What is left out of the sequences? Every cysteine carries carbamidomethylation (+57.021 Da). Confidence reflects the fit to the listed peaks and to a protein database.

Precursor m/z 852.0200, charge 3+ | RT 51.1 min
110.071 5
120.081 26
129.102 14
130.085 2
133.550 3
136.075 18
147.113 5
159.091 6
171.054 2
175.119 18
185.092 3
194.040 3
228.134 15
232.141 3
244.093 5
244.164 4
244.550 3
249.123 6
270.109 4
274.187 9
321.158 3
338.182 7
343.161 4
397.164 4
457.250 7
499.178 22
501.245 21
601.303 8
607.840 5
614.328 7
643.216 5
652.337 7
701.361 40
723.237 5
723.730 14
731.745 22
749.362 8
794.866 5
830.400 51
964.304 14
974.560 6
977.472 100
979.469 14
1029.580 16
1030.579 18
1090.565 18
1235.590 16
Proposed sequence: CACHYNCPGDNDIFESLYYR 90%
Modifications: only the fixed ones | Chemical formula: C109H152N30O36S3 | Calculated mass: 2553.0148 Da | Precursor mass error: +9.2 ppm | Explained intensity: 60% | Species: Homo sapiens | Precursor neutral mass: 2553.038 Da
Ion assignments: 175.12 y1, 338.18 y2, 501.25 y3, 614.33 y4, 701.36 y5, 830.40 y6, 977.47 y7, 1090.57 y8, 794.87 y13^2, 321.16 y2-17, 723.73 b12-18^2, 270.11 int. PGD, 343.16 int. NDI, 499.18 int. PGDND, 110.07 H immonium, 120.08 F immonium, 136.08 Y immonium

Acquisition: Organism(s): Homo sapiens. Precursor fragmentation: HCD.